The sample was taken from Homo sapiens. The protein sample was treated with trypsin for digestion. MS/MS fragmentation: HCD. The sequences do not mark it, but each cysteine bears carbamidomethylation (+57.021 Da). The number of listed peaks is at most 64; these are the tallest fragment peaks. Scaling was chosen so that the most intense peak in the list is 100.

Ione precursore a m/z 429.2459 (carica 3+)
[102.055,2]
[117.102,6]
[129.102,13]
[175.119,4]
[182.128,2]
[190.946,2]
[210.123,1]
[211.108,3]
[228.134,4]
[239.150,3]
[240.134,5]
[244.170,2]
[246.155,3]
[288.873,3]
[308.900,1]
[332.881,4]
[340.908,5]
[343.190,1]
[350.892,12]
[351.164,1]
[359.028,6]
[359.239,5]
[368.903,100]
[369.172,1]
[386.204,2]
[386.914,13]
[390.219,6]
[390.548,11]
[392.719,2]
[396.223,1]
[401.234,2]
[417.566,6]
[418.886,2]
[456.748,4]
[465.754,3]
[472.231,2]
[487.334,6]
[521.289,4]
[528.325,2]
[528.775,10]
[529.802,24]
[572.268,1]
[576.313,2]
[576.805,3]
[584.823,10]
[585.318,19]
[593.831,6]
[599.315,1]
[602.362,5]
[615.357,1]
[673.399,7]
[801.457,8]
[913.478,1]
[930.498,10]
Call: VQKEQADKLAR
Posterior probability: 0.99
PTMs: none | Share of listed intensity explained: 38% | Source protein: Ras-related protein Rab-13 (RAB13, P51153) | Position in protein: 131-141 | Protein's organism: Homo sapiens | Precursor neutral mass: 1284.716 Da | Residues whose order the peaks leave open: none
Labelled peaks: 102.06 = imm(E), 175.12 = y1, 210.12 = b2-H2O, 211.11 = b2-NH3, 228.13 = b2, 244.17 = y4(2+), 246.16 = y2, 359.24 = y3, 386.20 = QKE internal, 392.72 = y7-NH3(2+), 396.22 = y10(3+), 401.23 = y7(2+), 456.75 = y8-H2O(2+), 465.75 = y8(2+), 487.33 = y4, 521.29 = y9-NH3(2+), 529.80 = y9(2+), 584.82 = y10-H2O(2+), 585.32 = y10-NH3(2+), 593.83 = y10(2+), 602.36 = y5, 673.40 = y6, 801.46 = y7, 913.48 = y8-NH3, 930.50 = y8